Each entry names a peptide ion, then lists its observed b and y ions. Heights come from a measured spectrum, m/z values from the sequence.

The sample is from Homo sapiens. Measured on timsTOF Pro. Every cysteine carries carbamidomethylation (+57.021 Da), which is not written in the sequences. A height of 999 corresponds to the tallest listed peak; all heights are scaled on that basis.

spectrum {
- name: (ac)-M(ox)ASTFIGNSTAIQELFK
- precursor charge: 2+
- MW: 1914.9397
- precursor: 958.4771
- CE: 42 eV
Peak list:
294.1812   633 [y2]
348.1224   443 [b3]
407.2653   248 [y3]
449.1701   414 [b4]
536.3079   331 [y4]
596.2385   278 [b5]
664.3665   999 [y5]
709.3226   355 [b6]
766.3440   479 [b7]
777.4505   372 [y6]
848.4876   455 [y7]
880.3869   148 [b8]
949.5353   165 [y8]
967.4189   230 [b9]
1036.5674   396 [y9]
1139.5038   313 [b11]
1150.6102   313 [y10]
1207.6317   514 [y11]
1252.5878   183 [b12]
1320.7158   372 [y12]
1467.7842   130 [y13]
}

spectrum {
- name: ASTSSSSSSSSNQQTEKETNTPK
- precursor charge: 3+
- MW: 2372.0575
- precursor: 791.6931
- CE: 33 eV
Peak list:
345.2133   980 [y3]
560.3038   392 [y5]
588.2988   644 [y10^2]
608.2522   570 [b7]
689.3464   504 [y6]
695.2842   607 [b8]
709.3495   467 [y12^2]
752.8655   290 [y13^2]
782.3163   476 [b9]
796.3815   448 [y14^2]
839.8976   448 [y15^2]
883.4136   999 [y16^2]
926.9296   420 [y17^2]
946.4840   710 [y8]
970.4456   420 [y18^2]
1013.9616   476 [y19^2]
1057.4777   551 [y20^2]
1108.0015   579 [y21^2]
1151.5175   514 [y22^2]
1175.5902   439 [y10]
1417.6918   215 [y12]
}

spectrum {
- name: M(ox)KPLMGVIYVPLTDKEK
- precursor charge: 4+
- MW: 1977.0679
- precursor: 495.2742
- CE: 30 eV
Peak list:
276.1376   201 [b2]
276.1554   568 [y2]
310.6661   377 [y5^2]
387.2061   211 [b7^2]
404.2504   215 [y3]
415.7346   465 [y7^2]
443.7481   353 [b8^2]
465.2687   157 [y8^2]
486.2745   328 [b4]
519.2773   671 [y4]
617.3149   137 [b5]
620.3250   284 [y5]
674.3364   372 [b6]
733.4091   358 [y6]
773.4048   264 [b7]
830.4618   999 [y7]
886.4889   230 [b8]
929.5302   304 [y8]
1049.5522   264 [b9]
1092.5935   289 [y9]
}

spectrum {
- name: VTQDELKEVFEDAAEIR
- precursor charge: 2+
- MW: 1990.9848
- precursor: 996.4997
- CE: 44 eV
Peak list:
288.2030   579 [y2]
329.1819   114 [b3]
417.2456   224 [y3]
444.2089   312 [b4]
488.2827   312 [y4]
559.3198   999 [y5]
573.2515   522 [b5]
674.3468   363 [y6]
686.3356   490 [b6]
803.3893   404 [y7]
814.4305   203 [b7]
943.4731   334 [b8]
950.4578   792 [y8]
1042.5415   274 [b9]
1049.5262   349 [y9]
1178.5688   366 [y10]
1189.6100   37 [b10]
1306.6637   247 [y11]
1318.6525   72 [b11]
1419.7478   111 [y12]
1433.6794   98 [b12]
1504.7166   99 [b13]
1548.7904   55 [y13]
1575.7537   38 [b14]
1663.8174   58 [y14]
1704.7963   22 [b15]
}

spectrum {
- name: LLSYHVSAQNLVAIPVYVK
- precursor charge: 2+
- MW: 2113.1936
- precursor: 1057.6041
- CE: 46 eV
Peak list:
605.3657   547 [y5]
614.3297   559 [b5]
713.3981   404 [b6]
718.4498   642 [y6]
789.4869   464 [y7]
888.5553   999 [y8]
1115.6823   131 [y10]
1226.6528   119 [b11]
1509.8424   262 [b14]
}